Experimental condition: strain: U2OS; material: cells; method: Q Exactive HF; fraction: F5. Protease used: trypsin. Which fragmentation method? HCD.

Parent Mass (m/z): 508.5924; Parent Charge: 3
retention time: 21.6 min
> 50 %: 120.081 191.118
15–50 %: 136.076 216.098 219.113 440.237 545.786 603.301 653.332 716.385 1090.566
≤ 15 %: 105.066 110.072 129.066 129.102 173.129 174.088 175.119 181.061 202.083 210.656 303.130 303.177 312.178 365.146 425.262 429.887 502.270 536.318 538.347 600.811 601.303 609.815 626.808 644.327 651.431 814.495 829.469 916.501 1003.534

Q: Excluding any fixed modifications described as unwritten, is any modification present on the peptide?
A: Modifications to report: none.

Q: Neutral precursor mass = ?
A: 1522.755 Da, where the mass equals 3 times (m/z − 1.00728).

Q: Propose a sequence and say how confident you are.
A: AFSQSSSLIYHQR
Confidence: 0.99
Lower-ranked matches: -

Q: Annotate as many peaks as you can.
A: 110.072 -> immonium H, 120.081 -> immonium F, 136.076 -> immonium Y, 175.119 -> y1, 191.118 -> a2, 216.098 -> internal SQ, 219.113 -> b2, 303.130 -> internal SQS, 303.177 -> y2, 440.237 -> y3, 502.270 -> y8^2, 545.786 -> y9^2, 600.811 -> y10-H2O^2, 601.303 -> y10-NH3^2, 603.301 -> y4, 609.815 -> y10^2, 644.327 -> y11-H2O^2, 653.332 -> y11^2, 716.385 -> y5, 829.469 -> y6, 916.501 -> y7, 1003.534 -> y8, 1090.566 -> y9

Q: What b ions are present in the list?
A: b2.